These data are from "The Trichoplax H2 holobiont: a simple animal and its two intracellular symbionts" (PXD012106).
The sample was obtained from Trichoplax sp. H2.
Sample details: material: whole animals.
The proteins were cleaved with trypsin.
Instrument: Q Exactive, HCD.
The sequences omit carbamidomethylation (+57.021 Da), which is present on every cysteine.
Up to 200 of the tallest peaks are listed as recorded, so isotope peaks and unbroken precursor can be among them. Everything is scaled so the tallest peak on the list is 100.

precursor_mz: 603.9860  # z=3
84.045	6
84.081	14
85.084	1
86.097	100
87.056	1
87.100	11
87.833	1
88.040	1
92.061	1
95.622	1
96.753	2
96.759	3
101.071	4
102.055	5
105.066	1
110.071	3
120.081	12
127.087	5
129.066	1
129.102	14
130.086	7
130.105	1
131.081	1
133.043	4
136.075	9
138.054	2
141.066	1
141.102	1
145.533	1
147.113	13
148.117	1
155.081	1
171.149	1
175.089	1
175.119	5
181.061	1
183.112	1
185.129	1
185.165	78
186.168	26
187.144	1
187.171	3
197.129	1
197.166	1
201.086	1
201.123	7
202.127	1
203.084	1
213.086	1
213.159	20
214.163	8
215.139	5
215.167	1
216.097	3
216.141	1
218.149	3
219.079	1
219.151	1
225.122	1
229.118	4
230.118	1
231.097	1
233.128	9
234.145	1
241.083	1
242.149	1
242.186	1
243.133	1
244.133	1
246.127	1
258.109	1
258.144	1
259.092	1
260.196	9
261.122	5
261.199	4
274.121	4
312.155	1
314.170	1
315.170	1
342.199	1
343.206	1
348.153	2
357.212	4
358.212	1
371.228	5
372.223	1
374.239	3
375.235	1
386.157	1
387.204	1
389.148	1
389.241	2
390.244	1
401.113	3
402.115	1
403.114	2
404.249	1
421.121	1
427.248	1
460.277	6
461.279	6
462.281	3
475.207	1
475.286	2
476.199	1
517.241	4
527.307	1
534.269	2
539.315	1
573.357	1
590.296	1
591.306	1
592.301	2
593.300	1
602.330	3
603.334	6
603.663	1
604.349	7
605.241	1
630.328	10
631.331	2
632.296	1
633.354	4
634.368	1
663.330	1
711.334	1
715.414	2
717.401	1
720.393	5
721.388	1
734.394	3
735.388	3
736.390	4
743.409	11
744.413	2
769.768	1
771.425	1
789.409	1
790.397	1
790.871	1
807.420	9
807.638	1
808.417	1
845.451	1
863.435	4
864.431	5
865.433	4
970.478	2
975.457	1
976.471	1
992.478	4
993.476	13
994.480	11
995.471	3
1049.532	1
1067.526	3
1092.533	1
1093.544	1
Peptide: KDICILPYSSGTTGVAK
Reliability: 99%
Modifications: only the fixed ones
Explained intensity: 40%
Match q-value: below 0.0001
Peaks accounted for: 147.11 (y(1)), 218.15 (y(2)), 374.24 (y(4)), 475.29 (y(5)), 633.35 (y(7)), 720.39 (y(8)), 807.42 (y(9)), 970.48 (y(10)), 1067.53 (y(11)), 534.27 (y(11)²⁺), 244.13 (b(2)), 357.21 (b(3)), 517.24 (b(4)), 630.33 (b(5)), 743.41 (b(6)), 129.10 (y(1)-H2O), 130.09 (y(1)-NH3), 201.12 (y(2)-NH3), 789.41 (y(9)-H2O), 790.40 (y(9)-NH3), 1049.53 (y(11)-H2O), 602.33 (a(5)), 715.41 (a(6)), 258.14 (TGV internal), 348.15 (PYS internal), 387.20 (ICI internal), 389.15 (DIC internal), 84.08 (imm. K-NH3), 86.10 (imm. L/I), 88.04 (imm. D), 133.04 (imm. C(cam)), 136.08 (imm. Y), 85.08 (imm. K-NH3+i), 87.10 (imm. L/I+i), 130.11 (y(1)-H2O+i), 148.12 (y(1)+i), 202.13 (y(2)-NH3+i), 219.15 (y(2)+i), 631.33 (b(5)+i), 744.41 (b(6)+i), 808.42 (y(9)+i)